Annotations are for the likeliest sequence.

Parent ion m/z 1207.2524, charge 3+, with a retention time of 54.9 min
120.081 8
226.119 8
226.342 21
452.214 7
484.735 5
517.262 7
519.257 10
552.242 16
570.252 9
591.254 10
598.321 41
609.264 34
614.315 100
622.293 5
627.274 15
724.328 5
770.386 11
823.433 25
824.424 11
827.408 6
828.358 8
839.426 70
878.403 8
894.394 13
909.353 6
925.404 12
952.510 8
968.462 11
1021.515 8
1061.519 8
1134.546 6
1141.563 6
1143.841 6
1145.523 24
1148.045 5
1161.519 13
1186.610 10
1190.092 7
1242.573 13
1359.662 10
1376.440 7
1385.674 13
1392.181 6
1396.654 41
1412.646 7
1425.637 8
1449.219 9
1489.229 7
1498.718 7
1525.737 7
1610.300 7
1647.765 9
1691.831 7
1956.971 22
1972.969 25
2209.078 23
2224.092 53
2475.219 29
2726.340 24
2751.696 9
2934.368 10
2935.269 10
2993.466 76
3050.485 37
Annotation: 517.262 y4; 614.315 y5; 839.426 y7; 952.510 y8; 1186.610 y10; 1691.831 y15; 1972.969 y18; 2224.092 y21; 2475.219 y24; 2726.340 y27; 1392.181 y28++; 2993.466 y30; 3050.485 y31; 1525.737 y31++; 570.252 b7; 627.274 b8; 724.328 b9; 894.394 b11; 1145.523 b14; 1242.573 b15; 1396.654 b17; 1647.765 b20; 552.242 b7-H2O; 609.264 b8-H2O; 226.119 internal PQ; 519.257 internal PP(+15.99)GPPG; 120.081 imm F
Candidate: TGDAGPAGPP(+15.99)GPPGPPGPPGPPSGGYDLSFLPQPP(+15.99)QEK [very weak]
Precursor neutral mass: 3618.735 Da

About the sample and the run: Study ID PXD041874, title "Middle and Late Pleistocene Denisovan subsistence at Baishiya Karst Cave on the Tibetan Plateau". Palaeoproteomic (ZooMS and shotgun LC-MS/MS) study of the Pleistocene faunal assemblage from a cave on the Tibetan Plateau, used to identify animal taxa and a hominin rib and to study Denisovan subsistence. Modern reference bones of mammal species living in or around the Tibetan Plateau were analysed by LC-MS/MS to build a collagen peptide reference database for taxonomic identification. The sample: material: bone; setting: modern reference specimen. The enzyme used for digestion was trypsin. Data were collected on Orbitrap Exploris 480.